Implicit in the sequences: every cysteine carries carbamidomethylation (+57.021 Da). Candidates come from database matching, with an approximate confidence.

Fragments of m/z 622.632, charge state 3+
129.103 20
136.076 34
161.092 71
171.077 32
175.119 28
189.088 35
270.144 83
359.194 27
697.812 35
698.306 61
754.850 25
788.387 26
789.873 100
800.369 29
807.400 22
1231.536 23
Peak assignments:
mz,ion
175.119,y1
788.387,y6
697.812,y11++
789.873,y13++
189.088,b2
359.194,b4
171.077,b2-H2O
270.144,b3-H2O
161.092,a2
136.076,imm Y
Call: TSVAIYAEQDKNSM[+15.9949]HR
Posterior probability: 0.90
Lower-ranked matches: none
Formula: C77H124N24O28S
Calculated monoisotopic mass: 1864.8738 Da
Matched intensity: 72%
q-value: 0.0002
Neutral mass: 1864.874 Da

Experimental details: The sample was sourced from Caenorhabditis elegans. The study asks how C. elegans encodes a learned salt concentration, and seeks neuronal targets of the kinase PKC-1. Neuron-specific proteins were biotinylated by pan-neuronal TurboID and enriched with streptavidin. Total and phosphopeptide profiles were then compared between pkc-1 loss-of-function mutants and worms expressing gain-of-function pkc-1 pan-neuronally, in triplicate. Sample conditions: material: whole animals, neuronal proteins labelled by TurboID; genotype: pan-neuronal pkc-1(A160E) gain of function; pan-neuronal TurboID; time: young adult; extract: streptavidin-enriched proteins, total peptides. Protein digestion was performed with trypsin. Recorded with HCD fragmentation (instrument: Q Exactive HF).